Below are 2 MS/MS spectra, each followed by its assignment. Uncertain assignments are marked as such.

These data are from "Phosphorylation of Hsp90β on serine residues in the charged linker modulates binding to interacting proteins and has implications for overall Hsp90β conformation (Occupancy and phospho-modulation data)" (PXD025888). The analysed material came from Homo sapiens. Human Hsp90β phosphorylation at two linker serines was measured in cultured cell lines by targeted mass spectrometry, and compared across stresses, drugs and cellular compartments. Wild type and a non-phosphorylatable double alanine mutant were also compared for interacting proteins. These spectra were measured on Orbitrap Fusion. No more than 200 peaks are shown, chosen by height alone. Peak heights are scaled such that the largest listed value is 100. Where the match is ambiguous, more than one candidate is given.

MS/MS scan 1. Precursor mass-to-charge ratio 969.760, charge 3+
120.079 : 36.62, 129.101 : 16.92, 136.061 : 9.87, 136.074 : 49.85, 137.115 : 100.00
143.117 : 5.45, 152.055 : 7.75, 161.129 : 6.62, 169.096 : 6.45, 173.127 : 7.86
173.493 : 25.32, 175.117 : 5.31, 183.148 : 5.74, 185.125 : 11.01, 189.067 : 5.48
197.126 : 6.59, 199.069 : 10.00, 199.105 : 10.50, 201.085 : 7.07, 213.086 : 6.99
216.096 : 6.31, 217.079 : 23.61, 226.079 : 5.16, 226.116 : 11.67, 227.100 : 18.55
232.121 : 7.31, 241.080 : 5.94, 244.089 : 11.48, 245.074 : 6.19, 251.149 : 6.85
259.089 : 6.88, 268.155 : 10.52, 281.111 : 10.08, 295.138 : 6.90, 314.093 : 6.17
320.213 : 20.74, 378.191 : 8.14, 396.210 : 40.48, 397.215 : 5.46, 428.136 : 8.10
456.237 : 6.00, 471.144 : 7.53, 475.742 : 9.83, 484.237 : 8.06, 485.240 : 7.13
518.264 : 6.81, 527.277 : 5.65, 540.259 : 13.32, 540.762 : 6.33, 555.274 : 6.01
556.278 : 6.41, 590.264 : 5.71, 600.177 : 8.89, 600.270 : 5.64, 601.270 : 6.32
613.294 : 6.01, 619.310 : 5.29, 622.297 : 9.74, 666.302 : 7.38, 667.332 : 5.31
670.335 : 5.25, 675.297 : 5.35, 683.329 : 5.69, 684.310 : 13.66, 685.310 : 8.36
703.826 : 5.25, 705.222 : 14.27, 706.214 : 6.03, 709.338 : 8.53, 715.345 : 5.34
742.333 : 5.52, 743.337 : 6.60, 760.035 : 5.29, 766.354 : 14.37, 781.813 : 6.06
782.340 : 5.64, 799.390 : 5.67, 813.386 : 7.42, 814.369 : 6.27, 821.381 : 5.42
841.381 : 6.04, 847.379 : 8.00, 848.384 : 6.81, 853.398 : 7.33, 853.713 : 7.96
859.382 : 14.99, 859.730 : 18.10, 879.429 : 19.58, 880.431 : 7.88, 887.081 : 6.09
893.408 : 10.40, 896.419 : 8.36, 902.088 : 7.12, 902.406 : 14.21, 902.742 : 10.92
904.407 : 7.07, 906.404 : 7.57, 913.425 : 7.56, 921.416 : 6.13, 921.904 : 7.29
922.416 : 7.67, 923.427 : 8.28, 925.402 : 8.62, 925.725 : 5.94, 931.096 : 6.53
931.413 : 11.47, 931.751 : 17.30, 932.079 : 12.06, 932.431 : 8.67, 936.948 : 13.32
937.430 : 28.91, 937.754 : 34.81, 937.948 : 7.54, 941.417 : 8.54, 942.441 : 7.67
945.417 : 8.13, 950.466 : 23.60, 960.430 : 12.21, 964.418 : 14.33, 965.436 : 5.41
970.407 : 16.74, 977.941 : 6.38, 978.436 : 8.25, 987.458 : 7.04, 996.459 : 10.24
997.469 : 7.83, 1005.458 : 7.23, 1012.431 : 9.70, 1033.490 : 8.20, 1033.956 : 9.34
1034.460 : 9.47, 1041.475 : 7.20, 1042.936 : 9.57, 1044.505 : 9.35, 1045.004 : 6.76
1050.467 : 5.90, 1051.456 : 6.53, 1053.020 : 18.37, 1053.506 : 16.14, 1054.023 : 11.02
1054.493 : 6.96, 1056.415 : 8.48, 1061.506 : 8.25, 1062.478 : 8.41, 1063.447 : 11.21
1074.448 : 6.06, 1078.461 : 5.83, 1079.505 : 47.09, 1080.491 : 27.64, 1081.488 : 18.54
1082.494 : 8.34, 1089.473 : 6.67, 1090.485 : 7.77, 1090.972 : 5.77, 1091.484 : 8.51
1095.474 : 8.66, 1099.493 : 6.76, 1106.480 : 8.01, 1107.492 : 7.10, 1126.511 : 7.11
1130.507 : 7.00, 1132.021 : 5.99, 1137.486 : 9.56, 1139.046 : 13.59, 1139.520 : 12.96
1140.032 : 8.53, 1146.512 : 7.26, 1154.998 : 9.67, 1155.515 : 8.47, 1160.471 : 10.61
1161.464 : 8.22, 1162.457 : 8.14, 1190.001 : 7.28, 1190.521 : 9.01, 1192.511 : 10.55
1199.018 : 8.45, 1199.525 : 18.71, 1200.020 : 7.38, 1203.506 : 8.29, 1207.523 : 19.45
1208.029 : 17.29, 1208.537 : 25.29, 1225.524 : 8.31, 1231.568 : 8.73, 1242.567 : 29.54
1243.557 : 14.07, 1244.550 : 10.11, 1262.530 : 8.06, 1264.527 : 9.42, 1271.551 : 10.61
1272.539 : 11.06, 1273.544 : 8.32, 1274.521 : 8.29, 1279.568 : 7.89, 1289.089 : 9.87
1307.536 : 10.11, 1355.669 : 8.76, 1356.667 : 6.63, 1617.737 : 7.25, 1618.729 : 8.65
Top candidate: K[+8.0142]MGAPESGLAEYLFDK[+8.0142]HTLGDS[+79.9663]DNES [uncertain]; K[+8.0142]MGAPESGLAEYLFDK[+8.0142]HTLGDSDNES[+79.9663] [outside chance]
Same sequence; the site is what is uncertain.
Identified fragments for the leading candidate:
136.07,Y immonium
1079.51,b11
396.21,b4
120.08,F immonium
1242.57,b12
937.43,b17-NH3++
1080.49,b11 isotope
1208.54,y22-H3PO4++ 2nd isotope
217.08,y2-H2O
950.47,b10
879.43,b9
1207.52,y22-H3PO4++
1199.53,y21-H2O++ isotope
227.10,internal PE
1081.49,b11 2nd isotope
1053.02,b19++
1208.03,y22-H3PO4++ isotope
1053.51,b19++ isotope
766.35,b8
705.22,y7-H3PO4
1243.56,b12 isotope
1139.05,b21++
540.26,b11++
936.95,b17-H2O++
226.12,internal GAP
244.09,internal NE
1054.02,b19++ 2nd isotope
185.13,internal LA
1271.55,b23-NH3++
1192.51,y11-H3PO4
268.16,b2
199.11,internal PE-CO
996.46,b18++
1244.55,b12 2nd isotope
1307.54,y12-H3PO4
475.74,b10++
622.30,b6
1044.51,b19-NH3++
1355.67,b13
932.43,b10-H2O
1618.73,b15 isotope
709.34,b7
1091.48,y19-H2O++ isotope
1056.42,y10-H3PO4
1199.02,y21-H2O++
1062.48,b11-NH3
1082.49,b11 3rd isotope
1225.52,b12-NH3
1061.51,b11-H2O
378.19,b4-H2O
484.24,internal PESGL
880.43,b9 isotope
937.95,b17-NH3++ isotope
1200.02,y21-H2O++ 2nd isotope
1617.74,b15
201.09,internal AE
987.46,b18-H2O++
1130.51,b21-NH3++
1045.00,b19-NH3++ isotope
1356.67,b13 isotope
743.34,b14-NH3++
169.10,internal AP
540.76,b11++ isotope
216.10,internal NE-CO
706.21,y7-H3PO4 isotope
555.27,internal PESGLA
613.29,b12-NH3++
1090.97,y19-H2O++
189.07,internal MG
397.22,b4 isotope
226.08,internal NE-H2O

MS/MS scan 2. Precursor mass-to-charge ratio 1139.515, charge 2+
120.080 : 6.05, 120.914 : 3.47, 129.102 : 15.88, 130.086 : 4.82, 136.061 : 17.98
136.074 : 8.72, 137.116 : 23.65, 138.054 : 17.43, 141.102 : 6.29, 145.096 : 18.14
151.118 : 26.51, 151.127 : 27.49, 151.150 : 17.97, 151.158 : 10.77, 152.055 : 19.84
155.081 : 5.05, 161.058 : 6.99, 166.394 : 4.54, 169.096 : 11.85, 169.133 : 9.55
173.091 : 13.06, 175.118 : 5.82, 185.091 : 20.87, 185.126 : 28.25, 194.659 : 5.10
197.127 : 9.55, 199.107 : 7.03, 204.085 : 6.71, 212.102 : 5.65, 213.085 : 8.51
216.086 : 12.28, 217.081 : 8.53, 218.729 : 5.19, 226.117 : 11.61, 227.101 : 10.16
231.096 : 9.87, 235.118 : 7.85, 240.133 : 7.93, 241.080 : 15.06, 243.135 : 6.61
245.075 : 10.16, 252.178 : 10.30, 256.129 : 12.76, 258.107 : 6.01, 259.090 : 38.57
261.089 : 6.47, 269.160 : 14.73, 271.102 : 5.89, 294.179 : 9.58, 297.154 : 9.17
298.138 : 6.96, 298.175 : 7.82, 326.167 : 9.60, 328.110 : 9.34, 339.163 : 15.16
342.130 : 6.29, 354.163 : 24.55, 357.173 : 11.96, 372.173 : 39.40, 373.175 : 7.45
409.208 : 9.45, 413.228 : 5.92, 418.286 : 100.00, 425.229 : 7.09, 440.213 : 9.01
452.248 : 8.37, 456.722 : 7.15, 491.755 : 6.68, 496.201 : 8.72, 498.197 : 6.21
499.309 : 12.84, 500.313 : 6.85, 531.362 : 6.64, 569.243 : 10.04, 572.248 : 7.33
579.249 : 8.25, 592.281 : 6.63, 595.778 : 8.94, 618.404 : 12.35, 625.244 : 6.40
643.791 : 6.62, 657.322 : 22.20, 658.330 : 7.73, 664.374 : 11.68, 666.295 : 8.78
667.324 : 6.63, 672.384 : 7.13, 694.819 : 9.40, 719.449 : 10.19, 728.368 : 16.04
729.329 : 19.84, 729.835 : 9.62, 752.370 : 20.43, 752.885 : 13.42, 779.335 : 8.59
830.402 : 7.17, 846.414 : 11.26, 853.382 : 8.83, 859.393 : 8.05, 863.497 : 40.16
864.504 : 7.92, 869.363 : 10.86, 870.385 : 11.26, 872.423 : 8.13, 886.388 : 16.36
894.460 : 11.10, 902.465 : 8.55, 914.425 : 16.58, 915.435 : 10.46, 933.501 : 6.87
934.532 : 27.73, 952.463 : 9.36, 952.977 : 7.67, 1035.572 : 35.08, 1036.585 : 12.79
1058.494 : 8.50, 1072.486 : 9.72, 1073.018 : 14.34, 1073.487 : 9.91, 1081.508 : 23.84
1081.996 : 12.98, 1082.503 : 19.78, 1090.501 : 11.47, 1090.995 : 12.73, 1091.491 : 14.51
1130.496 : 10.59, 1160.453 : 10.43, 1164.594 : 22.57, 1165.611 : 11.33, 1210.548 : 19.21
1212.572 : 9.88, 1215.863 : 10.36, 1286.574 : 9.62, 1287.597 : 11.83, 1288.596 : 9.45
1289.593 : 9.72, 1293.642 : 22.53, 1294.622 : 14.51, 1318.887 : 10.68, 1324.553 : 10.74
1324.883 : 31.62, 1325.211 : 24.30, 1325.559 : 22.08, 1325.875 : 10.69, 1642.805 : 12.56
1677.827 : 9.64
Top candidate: EELMSS[+79.9663]DLEETAGSTSIPK[+8.0142]R[+10.0083] [uncertain]; EELMS[+79.9663]SDLEETAGSTSIPK[+8.0142]R[+10.0083] [outside chance]
Same sequence; the site is what is uncertain.
Identified fragments for the leading candidate:
418.29,y3
863.50,y8
372.17,b3
259.09,b2
1035.57,y10
185.13,y1
934.53,y9
354.16,b3-H2O
1293.64,y12
752.37,y14-H2O++
241.08,b2-H2O
1091.49,precursor-H3PO4++ 2nd isotope
752.89,y14-NH3++
1036.59,y10 isotope
1091.00,precursor-H3PO4++ isotope
618.40,y5
1090.50,precursor-H3PO4++
1130.50,precursor-H2O++
719.45,y6
231.10,a2
1677.83,y16-H3PO4
864.50,y8 isotope
298.18,internal SIP
373.18,b3 isotope
531.36,y4